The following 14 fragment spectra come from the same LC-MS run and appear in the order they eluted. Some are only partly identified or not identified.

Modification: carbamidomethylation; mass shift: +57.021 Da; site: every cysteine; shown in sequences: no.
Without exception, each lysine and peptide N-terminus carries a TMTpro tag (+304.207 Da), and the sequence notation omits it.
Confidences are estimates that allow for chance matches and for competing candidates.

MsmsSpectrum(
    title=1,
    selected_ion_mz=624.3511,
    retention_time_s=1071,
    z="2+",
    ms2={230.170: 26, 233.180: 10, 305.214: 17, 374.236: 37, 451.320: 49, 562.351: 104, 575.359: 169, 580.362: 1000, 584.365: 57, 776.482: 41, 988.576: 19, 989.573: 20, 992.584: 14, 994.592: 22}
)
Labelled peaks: no ion series assigned
Rank 1: no confident match

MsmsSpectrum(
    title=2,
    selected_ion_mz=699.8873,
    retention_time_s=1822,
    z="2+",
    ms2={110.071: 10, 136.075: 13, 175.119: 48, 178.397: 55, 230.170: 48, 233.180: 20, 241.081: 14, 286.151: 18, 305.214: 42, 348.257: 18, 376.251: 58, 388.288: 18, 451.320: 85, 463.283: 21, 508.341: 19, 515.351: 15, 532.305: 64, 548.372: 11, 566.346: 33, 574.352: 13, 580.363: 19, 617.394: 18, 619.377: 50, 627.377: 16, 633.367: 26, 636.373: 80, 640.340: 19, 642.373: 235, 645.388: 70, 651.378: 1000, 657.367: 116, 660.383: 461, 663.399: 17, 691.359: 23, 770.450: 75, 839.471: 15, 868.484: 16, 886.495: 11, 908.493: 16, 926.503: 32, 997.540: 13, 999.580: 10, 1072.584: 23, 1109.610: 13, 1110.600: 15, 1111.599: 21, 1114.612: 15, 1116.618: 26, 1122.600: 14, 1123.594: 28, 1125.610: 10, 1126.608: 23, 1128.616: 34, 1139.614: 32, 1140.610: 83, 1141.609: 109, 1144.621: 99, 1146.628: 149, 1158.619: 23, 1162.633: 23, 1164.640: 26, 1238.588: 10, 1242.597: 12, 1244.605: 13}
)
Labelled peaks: no ion series assigned
Rank 1: no confident match

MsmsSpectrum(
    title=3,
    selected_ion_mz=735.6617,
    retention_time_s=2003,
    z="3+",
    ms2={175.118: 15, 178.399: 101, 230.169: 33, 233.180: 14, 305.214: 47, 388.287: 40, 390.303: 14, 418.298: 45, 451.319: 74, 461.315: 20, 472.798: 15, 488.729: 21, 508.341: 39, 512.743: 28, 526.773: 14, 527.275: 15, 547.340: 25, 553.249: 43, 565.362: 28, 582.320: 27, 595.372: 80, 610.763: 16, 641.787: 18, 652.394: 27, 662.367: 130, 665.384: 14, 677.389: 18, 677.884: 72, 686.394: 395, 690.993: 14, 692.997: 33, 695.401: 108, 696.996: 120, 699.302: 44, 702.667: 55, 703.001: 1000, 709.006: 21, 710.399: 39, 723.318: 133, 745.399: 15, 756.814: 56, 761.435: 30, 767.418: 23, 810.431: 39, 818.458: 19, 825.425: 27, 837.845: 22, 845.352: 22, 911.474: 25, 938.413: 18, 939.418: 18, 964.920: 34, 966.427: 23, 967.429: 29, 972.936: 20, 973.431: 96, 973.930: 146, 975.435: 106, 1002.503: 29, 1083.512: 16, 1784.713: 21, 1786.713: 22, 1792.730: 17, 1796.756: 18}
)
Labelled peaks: no ion series assigned
Rank 1: unidentified

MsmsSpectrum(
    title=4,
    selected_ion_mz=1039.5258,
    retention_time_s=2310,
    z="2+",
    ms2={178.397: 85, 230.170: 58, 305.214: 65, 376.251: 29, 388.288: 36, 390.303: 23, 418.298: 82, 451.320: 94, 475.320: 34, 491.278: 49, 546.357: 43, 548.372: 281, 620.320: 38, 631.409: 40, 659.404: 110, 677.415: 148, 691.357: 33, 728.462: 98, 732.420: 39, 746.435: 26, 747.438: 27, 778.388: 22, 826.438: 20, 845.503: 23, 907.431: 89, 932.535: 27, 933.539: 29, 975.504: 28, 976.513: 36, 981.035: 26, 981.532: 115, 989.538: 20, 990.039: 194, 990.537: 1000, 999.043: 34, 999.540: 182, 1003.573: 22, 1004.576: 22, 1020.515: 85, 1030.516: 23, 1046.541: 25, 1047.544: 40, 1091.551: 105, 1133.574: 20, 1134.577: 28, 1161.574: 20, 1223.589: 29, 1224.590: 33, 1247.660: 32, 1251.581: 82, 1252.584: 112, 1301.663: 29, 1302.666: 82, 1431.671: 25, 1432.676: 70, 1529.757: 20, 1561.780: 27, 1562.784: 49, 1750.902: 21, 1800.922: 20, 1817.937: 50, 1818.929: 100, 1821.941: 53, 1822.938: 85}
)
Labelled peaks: no ion series assigned
Rank 1: not identified

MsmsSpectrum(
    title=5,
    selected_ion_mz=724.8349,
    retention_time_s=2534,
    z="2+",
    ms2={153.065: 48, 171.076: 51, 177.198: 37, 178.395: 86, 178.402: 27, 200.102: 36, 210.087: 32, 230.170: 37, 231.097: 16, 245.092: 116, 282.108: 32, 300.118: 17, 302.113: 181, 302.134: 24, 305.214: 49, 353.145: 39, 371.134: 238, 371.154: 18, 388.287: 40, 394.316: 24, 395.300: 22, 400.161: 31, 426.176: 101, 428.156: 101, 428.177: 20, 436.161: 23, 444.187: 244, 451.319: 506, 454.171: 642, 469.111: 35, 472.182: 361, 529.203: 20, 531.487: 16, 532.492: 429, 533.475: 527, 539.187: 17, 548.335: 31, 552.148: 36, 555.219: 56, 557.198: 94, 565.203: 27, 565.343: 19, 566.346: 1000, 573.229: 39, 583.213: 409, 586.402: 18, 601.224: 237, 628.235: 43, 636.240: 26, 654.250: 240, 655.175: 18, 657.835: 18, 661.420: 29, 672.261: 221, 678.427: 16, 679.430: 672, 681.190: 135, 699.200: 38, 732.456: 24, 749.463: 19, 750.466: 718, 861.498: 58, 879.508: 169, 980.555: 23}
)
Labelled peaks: no ion series assigned
Rank 1: unknown

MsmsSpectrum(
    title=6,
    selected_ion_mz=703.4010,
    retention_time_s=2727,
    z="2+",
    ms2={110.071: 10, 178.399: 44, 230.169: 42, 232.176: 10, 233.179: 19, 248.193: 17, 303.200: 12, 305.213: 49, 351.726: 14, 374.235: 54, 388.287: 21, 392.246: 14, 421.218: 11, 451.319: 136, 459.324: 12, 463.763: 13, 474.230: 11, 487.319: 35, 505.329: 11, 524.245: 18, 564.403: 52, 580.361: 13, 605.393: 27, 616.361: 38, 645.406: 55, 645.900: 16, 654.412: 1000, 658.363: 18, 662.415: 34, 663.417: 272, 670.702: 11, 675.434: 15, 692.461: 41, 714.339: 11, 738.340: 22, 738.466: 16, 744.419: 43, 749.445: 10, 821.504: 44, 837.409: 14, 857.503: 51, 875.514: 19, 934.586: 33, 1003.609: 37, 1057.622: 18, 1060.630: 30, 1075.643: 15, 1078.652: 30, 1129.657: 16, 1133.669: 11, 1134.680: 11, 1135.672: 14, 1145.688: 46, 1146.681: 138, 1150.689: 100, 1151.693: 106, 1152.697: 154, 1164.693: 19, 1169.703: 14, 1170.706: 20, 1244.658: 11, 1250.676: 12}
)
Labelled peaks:
654.412	precursor-H3PO4++
451.319	y1+
564.403	y2+
857.503	b6-H3PO4+
305.213	cleaved tag
821.504	y5+
744.419	b5-H3PO4+
692.461	y4+
616.361	b3-H3PO4+
487.319	b2-H3PO4+
675.434	y4-NH3+
714.339	b3+
Rank 1: T[Phospho]VEGALK
Probability: 60%

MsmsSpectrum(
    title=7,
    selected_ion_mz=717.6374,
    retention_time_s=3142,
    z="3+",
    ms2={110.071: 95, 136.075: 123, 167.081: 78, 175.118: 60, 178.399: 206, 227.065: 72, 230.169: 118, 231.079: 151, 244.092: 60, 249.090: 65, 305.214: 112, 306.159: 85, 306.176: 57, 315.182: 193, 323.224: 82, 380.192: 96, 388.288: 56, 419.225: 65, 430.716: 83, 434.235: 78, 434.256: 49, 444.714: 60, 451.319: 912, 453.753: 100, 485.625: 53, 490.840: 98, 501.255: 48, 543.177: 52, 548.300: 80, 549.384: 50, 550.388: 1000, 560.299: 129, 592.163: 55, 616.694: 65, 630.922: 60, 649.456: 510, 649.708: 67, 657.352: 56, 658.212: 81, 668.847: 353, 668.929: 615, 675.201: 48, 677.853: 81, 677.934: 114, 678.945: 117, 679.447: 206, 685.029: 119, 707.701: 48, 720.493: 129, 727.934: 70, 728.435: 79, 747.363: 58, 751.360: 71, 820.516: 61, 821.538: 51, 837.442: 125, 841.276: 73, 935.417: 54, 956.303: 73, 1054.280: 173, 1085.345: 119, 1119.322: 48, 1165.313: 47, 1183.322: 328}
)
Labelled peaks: no ion series assigned
Rank 1: not identified

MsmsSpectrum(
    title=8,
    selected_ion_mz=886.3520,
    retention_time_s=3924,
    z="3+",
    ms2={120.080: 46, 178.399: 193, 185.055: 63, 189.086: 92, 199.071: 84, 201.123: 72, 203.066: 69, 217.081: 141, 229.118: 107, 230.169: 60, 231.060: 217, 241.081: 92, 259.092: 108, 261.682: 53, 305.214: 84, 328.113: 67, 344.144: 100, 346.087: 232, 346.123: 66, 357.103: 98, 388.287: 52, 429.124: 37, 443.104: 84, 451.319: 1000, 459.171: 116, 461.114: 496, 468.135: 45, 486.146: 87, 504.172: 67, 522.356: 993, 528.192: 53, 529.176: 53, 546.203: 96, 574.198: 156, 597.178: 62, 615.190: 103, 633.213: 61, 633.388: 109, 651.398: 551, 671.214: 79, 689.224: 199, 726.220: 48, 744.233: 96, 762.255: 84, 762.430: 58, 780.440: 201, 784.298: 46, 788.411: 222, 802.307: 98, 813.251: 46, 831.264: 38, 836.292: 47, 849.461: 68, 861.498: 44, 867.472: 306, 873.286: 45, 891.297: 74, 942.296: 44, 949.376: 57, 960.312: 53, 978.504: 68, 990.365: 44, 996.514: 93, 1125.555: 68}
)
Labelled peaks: no ion series assigned
Rank 1: unknown

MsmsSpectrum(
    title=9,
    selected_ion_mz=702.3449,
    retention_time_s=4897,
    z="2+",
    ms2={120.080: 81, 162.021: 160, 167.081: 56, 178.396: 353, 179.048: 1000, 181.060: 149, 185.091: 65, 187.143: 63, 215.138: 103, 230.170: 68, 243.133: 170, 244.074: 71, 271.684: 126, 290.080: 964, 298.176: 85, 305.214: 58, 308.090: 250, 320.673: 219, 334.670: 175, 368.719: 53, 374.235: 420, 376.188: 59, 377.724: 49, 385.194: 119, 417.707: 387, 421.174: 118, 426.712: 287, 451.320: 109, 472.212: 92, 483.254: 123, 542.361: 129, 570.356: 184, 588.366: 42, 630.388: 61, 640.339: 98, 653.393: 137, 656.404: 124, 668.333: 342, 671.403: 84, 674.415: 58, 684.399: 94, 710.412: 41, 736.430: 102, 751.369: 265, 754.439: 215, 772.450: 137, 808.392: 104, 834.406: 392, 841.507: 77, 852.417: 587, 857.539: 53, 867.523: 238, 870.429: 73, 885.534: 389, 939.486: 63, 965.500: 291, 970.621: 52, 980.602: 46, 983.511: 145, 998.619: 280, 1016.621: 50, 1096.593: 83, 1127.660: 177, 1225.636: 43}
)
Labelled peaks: no ion series assigned
Rank 1: no confident match

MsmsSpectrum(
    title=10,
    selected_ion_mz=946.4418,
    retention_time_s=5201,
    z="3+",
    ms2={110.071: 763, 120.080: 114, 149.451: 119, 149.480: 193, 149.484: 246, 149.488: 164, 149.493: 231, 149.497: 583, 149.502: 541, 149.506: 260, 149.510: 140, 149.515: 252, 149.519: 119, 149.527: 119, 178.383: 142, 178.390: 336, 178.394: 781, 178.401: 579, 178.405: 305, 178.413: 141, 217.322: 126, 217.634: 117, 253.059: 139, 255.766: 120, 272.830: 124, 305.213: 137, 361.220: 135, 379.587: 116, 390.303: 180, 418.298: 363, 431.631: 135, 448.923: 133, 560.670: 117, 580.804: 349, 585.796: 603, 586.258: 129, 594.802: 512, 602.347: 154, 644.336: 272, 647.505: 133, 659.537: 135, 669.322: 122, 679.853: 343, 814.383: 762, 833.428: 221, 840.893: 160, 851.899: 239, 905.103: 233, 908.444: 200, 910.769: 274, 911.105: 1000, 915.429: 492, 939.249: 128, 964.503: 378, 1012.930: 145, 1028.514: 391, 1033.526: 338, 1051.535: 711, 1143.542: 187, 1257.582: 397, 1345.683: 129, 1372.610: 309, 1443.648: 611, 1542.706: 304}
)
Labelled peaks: no ion series assigned
Rank 1: not identified

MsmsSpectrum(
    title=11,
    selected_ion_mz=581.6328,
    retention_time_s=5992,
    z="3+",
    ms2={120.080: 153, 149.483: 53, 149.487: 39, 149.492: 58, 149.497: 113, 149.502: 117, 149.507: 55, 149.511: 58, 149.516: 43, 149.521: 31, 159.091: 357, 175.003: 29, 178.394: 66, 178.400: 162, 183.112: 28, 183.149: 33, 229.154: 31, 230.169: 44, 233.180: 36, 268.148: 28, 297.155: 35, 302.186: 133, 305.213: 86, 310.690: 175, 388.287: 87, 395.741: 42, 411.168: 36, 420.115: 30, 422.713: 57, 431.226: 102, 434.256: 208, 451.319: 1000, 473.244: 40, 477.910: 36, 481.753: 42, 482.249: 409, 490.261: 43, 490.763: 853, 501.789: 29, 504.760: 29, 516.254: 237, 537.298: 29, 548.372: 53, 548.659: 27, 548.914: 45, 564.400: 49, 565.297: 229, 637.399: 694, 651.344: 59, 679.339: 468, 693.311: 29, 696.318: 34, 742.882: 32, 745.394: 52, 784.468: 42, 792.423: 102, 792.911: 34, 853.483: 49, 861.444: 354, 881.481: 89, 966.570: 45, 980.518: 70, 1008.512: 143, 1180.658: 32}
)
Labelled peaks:
451.319	y1+
637.399	y2+
679.339	b3+
159.091	W immonium
861.444	b5-H3PO4+
565.297	b2+
434.256	b1+
310.690	y2-NH3++
120.080	F immonium
1008.512	b6-H3PO4+
792.423	b4+
305.213	cleaved tag
651.344	a3+
853.483	y4-H3PO4+
966.570	y5-H3PO4+
784.468	y3+
537.298	a2+
Rank 1: EMNIS[Phospho]FWK
Probability: 98%
Calculated monoisotopic mass: 1741.8760 Da
Protein: Cytoskeleton-associated protein 2-like (CKAP2L, Q8IYA6)
Residues: 495-502

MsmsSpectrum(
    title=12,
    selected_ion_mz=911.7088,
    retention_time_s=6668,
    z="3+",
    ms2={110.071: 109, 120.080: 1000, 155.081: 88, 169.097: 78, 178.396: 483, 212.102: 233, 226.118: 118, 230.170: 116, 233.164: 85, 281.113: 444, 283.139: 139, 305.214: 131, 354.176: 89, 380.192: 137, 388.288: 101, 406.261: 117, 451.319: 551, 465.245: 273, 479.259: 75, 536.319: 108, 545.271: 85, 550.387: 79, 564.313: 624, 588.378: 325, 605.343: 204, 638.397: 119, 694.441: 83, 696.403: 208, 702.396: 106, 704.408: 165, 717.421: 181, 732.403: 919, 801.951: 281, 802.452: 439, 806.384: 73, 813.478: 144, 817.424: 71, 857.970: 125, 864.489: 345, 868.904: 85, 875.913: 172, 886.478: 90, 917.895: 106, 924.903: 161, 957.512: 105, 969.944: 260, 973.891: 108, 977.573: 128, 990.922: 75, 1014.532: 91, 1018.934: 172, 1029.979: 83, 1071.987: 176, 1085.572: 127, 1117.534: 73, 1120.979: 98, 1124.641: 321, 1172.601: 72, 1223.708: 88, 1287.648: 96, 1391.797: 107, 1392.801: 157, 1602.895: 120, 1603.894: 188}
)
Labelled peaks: no ion series assigned
Rank 1: unassigned

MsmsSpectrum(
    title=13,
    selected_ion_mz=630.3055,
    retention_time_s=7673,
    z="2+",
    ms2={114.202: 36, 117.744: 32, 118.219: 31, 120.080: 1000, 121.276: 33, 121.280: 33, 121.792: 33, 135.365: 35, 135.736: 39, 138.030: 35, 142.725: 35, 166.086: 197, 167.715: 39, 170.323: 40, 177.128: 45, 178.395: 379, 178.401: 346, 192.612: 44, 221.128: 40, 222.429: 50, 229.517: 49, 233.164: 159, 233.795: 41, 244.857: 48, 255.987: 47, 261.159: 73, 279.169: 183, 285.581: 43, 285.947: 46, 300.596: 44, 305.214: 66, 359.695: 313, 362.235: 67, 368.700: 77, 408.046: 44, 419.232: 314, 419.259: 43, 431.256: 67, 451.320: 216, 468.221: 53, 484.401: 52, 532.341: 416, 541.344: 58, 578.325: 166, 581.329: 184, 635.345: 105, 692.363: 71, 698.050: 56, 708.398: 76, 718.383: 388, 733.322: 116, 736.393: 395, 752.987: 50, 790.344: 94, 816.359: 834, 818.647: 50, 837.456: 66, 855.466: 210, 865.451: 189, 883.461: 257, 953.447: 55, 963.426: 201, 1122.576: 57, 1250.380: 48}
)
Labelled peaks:
120.080	F immonium
816.359	b5-H2O+
736.393	b5-H3PO4+
419.232	GTFL internal
883.461	b6-H3PO4+
963.426	b6-H2O+
166.086	y1+
279.169	y2+
578.325	b3-H3PO4+
733.322	b4+
635.345	b4-H3PO4+
261.159	y2-H2O+
431.256	b2-H3PO4+
362.235	b1+
305.214	cleaved tag
Rank 1: GS[Phospho]FGTFLF
Probability: 99%
Calculated monoisotopic mass: 1258.5960 Da
Protein: SHC SH2 domain-binding protein 1 (SHCBP1, Q8NEM2)
Residues: 665-672

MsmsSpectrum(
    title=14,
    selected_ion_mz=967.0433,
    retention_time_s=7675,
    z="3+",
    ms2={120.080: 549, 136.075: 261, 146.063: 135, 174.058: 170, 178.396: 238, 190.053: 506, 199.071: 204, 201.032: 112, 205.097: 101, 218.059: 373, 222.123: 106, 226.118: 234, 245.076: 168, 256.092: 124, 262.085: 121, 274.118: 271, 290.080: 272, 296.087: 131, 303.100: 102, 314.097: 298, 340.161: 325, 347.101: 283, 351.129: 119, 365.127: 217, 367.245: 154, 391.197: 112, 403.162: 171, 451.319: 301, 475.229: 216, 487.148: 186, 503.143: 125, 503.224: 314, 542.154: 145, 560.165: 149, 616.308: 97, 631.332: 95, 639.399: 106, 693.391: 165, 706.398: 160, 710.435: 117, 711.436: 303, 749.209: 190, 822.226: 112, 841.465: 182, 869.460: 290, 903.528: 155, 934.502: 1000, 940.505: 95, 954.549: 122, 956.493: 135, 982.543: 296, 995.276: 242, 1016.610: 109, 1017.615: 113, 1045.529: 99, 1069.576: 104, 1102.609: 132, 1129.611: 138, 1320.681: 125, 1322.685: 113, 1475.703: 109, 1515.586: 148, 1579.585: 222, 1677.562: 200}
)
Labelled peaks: no ion series assigned
Rank 1: no confident match

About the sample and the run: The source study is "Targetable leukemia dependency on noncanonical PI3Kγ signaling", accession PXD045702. Material from Homo sapiens was analysed. Sample details: extract: phosphopeptide enrichment (Fe-NTA). Protein digestion was performed with trypsin. Recorded with HCD fragmentation (instrument: Orbitrap Fusion Lumos).